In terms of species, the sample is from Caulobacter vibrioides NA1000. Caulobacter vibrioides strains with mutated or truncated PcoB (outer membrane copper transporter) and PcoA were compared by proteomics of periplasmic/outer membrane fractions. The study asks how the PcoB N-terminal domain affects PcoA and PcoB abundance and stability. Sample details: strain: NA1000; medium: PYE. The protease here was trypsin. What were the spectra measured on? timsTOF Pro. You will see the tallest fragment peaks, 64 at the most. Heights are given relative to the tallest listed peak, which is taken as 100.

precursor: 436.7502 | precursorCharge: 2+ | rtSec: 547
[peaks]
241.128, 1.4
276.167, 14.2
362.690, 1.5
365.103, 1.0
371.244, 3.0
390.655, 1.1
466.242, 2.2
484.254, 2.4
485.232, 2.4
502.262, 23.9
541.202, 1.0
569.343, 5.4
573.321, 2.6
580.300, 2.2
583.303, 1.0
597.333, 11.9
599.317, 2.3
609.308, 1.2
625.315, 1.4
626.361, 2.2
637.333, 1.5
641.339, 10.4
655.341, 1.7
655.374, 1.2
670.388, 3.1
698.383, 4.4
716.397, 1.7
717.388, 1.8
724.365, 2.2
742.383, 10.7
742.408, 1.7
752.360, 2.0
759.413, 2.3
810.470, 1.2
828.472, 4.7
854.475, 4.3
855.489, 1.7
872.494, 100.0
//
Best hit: LTRPETR
Reliability: probable
Chemical formula: C36H65N13O12; Mass error: -2.0 ppm; Explained intensity: 81%; Cleavages seen: 4 of 6; Taxon: Caulobacter vibrioides; Stretches of unproven order: T2-R3, P4-E5
Ions assigned: 276.167 [y_2+]; 502.262 [y_4+]; 759.413 [y_6+]; 371.244 [b_3+]; 597.333 [b_5+]; 698.383 [b_6+]; 484.254 [y_4-H2O+]; 485.232 [y_4-NH3+]; 641.339 [y_5-NH3+]; 742.383 [y_6-NH3+]; 569.343 [a_5+]; 670.388 [a_6+]; 872.494 [prec+]